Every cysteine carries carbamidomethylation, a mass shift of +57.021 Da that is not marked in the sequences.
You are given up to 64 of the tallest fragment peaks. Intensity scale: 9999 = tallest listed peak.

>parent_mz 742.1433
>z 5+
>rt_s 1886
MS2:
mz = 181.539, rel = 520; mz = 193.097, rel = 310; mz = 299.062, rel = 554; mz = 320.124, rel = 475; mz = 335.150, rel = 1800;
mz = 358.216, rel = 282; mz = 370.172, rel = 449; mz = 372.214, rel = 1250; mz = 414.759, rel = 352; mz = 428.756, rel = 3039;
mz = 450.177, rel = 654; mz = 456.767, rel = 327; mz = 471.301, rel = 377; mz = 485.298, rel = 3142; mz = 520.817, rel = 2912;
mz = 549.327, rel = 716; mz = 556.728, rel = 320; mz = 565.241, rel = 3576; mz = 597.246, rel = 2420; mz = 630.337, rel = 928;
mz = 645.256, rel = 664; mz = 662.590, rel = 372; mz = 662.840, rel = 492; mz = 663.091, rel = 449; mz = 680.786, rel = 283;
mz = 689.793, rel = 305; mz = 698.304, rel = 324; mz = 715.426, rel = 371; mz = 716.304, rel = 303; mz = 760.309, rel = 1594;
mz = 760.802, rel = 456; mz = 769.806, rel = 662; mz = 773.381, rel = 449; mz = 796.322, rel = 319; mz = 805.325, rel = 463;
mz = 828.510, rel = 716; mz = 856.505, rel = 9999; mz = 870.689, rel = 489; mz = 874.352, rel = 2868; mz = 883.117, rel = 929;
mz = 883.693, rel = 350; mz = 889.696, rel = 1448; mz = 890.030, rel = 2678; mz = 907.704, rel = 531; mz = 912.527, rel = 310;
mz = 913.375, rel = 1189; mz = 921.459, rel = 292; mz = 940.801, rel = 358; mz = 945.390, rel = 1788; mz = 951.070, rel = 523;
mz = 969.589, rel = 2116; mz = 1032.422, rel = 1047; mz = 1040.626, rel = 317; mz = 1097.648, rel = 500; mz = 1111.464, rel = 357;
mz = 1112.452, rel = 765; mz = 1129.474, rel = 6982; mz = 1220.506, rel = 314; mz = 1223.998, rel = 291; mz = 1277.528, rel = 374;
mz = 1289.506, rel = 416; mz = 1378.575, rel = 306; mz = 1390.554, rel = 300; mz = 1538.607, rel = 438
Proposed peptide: RPYGVGLLIAGYDDM[Oxidation]GPHIFQTCPSANYFDCR - near certain, 99%
Elemental formula: C164H240N44O49S3; Calculated monoisotopic mass: 3705.6803 Da; Matched intensity: 82%; Bonds covered: 17 of 31; Species: Homo sapiens; Order not shown by the fragments: R1-G6, D13-Q21, C31-R32
Annotated peaks: 335.150 = y2 +CR, 450.177 = y3 +D, 597.246 = y4 +F, 760.309 = y5 +Y, 874.352 = y6 +N, 945.390 = y7 +A, 1032.422 = y8 +S, 1129.474 = y9 +P, 565.241 = y9++, 1289.506 = y10 +C, 645.256 = y10++, 1390.554 = y11 +T, 1223.998 = y20++, 870.689 = y21+++ +Y, 889.696 = y22+++ +G, 913.375 = y23+++ +A, 951.070 = y24+++ +I, 630.337 = b6, 372.214 = b7++ +L, 856.505 = b8 +L, 428.756 = b8++, 969.589 = b9 +I, 485.298 = b9++, 1040.626 = b10 +A, 520.817 = b10++, 1097.648 = b11 +G, 549.327 = b11++, 1111.464 = y9-H2O, 1112.452 = y9-NH3, 556.728 = y9-NH3++, 828.510 = a8, 370.172 = PSAN internal, 890.030 = y22+++ isotope

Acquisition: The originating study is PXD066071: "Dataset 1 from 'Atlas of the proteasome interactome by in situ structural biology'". Organism: Homo sapiens. Recorded for this sample: treatment: in situ SDA crosslinking with UV; fraction: SEC fraction 5. Cleaved with trypsin. The instrument used was Orbitrap Eclipse.